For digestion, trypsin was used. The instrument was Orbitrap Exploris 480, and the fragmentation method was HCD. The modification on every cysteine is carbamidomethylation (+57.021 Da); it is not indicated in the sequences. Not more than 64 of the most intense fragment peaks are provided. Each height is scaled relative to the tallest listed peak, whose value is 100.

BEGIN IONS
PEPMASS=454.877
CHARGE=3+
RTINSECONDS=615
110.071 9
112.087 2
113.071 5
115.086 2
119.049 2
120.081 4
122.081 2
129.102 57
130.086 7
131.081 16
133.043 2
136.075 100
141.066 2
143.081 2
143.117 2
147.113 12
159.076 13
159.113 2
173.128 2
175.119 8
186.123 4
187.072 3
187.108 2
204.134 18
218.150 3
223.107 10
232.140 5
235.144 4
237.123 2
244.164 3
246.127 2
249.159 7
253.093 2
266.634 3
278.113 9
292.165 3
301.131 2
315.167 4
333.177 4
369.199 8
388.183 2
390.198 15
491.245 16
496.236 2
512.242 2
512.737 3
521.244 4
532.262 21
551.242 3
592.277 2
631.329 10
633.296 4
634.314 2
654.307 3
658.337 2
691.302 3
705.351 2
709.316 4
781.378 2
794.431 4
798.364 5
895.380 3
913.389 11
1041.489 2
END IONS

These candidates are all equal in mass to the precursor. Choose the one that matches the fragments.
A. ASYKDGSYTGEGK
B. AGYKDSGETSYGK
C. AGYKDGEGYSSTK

A. b and y ions matched in the spectrum: 13 for A, 2 for B and 2 for C.

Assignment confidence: 0.99
Peaks accounted for:
| m/z | ion |
|---|---|
| 147.113 | y1 |
| 204.134 | y2 |
| 333.177 | y3 |
| 390.198 | y4 |
| 491.245 | y5 |
| 246.127 | y5^2+ |
| 654.307 | y6 |
| 798.364 | y8 |
| 913.389 | y9 |
| 1041.489 | y10 |
| 521.244 | y10^2+ |
| 159.076 | b2 |
| 709.316 | b7 |
| 129.102 | y1-H2O |
| 130.086 | y1-NH3 |
| 186.123 | y2-H2O |
| 187.108 | y2-NH3 |
| 315.167 | y3-H2O |
| 237.123 | y5-H2O^2+ |
| 895.380 | y9-H2O |
| 512.242 | y10-H2O^2+ |
| 512.737 | y10-NH3^2+ |
| 141.066 | b2-H2O |
| 691.302 | b7-H2O |
| 131.081 | a2 |
| 187.072 | int(GE) |
| 292.165 | int(YK) |
| 388.183 | int(KDGS) |
| 136.075 | imm Y |